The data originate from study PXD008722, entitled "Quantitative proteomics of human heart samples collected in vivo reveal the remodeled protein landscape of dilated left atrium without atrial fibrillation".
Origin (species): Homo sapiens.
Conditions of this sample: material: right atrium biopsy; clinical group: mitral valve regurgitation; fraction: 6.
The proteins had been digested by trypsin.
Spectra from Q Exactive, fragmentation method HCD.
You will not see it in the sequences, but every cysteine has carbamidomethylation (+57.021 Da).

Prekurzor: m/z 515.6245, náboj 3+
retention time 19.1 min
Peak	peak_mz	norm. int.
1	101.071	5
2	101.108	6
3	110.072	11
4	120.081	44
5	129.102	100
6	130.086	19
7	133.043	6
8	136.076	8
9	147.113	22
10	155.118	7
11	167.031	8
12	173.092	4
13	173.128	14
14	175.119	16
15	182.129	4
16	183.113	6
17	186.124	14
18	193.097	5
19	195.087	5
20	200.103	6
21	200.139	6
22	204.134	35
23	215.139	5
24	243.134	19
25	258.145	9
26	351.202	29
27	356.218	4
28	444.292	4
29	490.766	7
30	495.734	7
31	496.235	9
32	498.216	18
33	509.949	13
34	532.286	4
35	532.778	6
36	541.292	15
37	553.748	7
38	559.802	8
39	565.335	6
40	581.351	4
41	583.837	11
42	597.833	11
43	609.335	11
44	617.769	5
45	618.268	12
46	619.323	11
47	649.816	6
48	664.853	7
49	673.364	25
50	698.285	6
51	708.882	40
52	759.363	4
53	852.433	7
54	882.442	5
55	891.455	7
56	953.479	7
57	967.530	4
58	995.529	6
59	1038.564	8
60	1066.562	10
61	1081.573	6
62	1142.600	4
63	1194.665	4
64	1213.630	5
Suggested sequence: KAQVARPGGDTIFGK - 99%
Monoisotopic mass: 1543.8471 Da
Error: +3.0 ppm
Backbone bonds with an ion: 10 of 14
Observed mass: 1543.852 Da
Specificity: one end was not made by the enzyme
Fragment matches: 129.102 y1-18, 120.081 Imm-F, 708.882 y14^2, 204.134 y2, 351.202 y3, 673.364 y13^2, 147.113 y1, 130.086 y1-17, 541.292 b11^2, 186.124 y2-18, 509.949 precursor-17^3, 597.833 b12^2, 609.335 y12^2, 559.802 y11^2, 664.853 y13-17^2, 490.766 b10^2, 891.455 y9, 183.113 b2-17, 200.139 b2, 532.778 b11-17^2, 1081.573 b11, 565.335 y5, 101.108 a1, 200.103 internal AQ, 215.139 internal TI, 101.071 Imm-Q, 182.129 b2-18, 1194.665 b12, 532.286 b11-18^2